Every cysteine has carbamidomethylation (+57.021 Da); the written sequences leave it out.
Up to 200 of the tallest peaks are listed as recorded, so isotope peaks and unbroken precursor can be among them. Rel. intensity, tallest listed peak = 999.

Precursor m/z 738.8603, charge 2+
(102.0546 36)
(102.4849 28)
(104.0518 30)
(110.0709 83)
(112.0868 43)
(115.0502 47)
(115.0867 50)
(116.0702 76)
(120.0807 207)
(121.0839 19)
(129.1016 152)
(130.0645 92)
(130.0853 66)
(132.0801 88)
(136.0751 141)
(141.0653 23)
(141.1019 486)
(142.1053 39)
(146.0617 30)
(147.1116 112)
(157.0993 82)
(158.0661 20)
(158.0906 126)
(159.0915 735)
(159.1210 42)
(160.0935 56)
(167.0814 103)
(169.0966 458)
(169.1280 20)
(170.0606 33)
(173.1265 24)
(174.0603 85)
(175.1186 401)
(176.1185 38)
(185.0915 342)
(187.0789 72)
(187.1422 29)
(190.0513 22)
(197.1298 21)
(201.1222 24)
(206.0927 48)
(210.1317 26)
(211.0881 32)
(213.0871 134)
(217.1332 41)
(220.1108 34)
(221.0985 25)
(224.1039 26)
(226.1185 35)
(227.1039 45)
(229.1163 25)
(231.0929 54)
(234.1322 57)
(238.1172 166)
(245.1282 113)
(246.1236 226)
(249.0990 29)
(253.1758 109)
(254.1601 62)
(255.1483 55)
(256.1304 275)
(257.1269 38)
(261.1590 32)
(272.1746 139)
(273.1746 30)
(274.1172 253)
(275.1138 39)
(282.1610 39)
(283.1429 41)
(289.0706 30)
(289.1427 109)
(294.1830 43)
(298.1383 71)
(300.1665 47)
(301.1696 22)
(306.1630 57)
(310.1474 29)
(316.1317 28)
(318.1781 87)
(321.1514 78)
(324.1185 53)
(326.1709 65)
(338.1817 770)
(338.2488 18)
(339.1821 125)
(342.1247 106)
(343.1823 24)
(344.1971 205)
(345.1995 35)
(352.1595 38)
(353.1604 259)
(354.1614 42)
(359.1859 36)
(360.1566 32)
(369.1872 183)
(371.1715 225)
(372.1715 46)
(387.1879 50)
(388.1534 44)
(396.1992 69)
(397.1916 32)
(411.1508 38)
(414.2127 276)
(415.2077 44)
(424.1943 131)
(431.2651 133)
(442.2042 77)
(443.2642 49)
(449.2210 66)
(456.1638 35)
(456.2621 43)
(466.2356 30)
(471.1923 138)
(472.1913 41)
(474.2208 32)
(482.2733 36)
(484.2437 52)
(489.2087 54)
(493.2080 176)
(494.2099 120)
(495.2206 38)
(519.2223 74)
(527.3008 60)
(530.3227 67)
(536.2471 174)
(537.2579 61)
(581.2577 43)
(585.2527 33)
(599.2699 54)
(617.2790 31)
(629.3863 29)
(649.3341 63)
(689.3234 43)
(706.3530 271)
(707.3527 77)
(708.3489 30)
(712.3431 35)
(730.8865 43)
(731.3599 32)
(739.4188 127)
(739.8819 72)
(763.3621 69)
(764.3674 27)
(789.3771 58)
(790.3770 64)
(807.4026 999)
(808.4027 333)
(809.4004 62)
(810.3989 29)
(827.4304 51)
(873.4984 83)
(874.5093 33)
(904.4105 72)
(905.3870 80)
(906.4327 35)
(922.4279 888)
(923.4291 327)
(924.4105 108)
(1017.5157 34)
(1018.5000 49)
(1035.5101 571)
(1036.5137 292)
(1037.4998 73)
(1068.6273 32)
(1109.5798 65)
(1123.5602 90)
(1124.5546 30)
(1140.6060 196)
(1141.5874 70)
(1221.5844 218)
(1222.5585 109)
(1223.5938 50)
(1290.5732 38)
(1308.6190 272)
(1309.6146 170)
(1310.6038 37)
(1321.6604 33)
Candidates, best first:
- APSWIDTGLSE[+14.0157]MR (0.90)
Molecular formula: C64H101N17O21S; Monoisotopic mass: 1475.7079 Da; Mass error: -1.2 ppm; Intensity explained: 54%; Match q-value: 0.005; Protein: Alpha-crystallin B chain (Cryab, P23927); Observed mass: 1475.706 Da
Assigned peaks:
y1+: 175.12
y2+: 306.16
y3+: 449.22
y4+: 536.25
y5+: 649.33
y6+: 706.35
y7+: 807.40
y8+: 922.43
y9+: 1035.51
y10+: 1221.58
y11+: 1308.62
b2+: 169.10
b3+: 256.13
b4+: 442.20
y1-NH3+: 158.09
y4-NH3+: 519.22
y6-NH3+: 689.32
y7-NH3+: 790.38
y8-H2O+: 904.41
b3-H2O+: 238.12
b4-H2O+: 424.19
a2+: 141.10
a4+: 414.21
int(PS-H2O): 167.08
int(LS-CO): 173.13
int(PS): 185.09
int(LS): 201.12
int(ID): 229.12
int(SW-CO): 246.12
int(SW): 274.12
int(PSW-H2O): 353.16
int(PSW): 371.17
int(IDTG): 387.19
immonium M: 104.05
immonium R-NH3: 112.09
immonium W: 159.09
a2+ M+1: 142.11
immonium W M+1: 160.09
int(PSW-H2O) M+1: 354.16
int(PSW) M+1: 372.17
y6+ M+1: 707.35
y7+ M+1: 808.40
y7+ M+2: 809.40
y7+ M+3: 810.40
y8+ M+1: 923.43
y9+ M+1: 1036.51
y11+ M+1: 1309.61

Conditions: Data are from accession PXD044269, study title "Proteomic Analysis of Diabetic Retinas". Organism: Mus musculus. Experimental condition: strain: C57BL/6J; material: retina; extract: global proteome (no glycan enrichment). Enzyme used for proteolysis: trypsin. Instrument = LTQ Orbitrap Velos; fragmentation = HCD.